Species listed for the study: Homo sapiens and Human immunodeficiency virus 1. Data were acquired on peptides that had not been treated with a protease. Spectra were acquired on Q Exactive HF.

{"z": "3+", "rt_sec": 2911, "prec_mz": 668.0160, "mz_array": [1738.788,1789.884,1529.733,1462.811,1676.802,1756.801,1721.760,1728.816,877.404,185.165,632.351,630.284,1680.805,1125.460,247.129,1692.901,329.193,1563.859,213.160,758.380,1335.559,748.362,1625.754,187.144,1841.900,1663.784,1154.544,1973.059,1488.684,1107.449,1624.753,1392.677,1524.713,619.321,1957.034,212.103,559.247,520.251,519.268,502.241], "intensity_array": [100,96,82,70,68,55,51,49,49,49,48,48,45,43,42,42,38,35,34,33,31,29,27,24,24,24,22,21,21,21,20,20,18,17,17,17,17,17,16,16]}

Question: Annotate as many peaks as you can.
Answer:
1789.88 → y(15)
1529.73 → y(13)
1676.80 → y(14)
185.17 → a(2)
630.28 → y(6)
329.19 → y(3)
213.16 → b(2)
758.38 → y(7)
1392.68 → y(12)
559.25 → y(5)

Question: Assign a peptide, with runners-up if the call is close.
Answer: VILFHETLYQKADDGRP
ID confidence: 99%
Further peaks fit a co-eluting peptide: RSFEVEEVETPNSTPPRRVQTPL (4+), giving b(4) 520.25, b(5) 619.32, b(6) 748.36, b(7) 877.40, y(13) 1462.81, y(14) 1563.86, y(15) 1692.90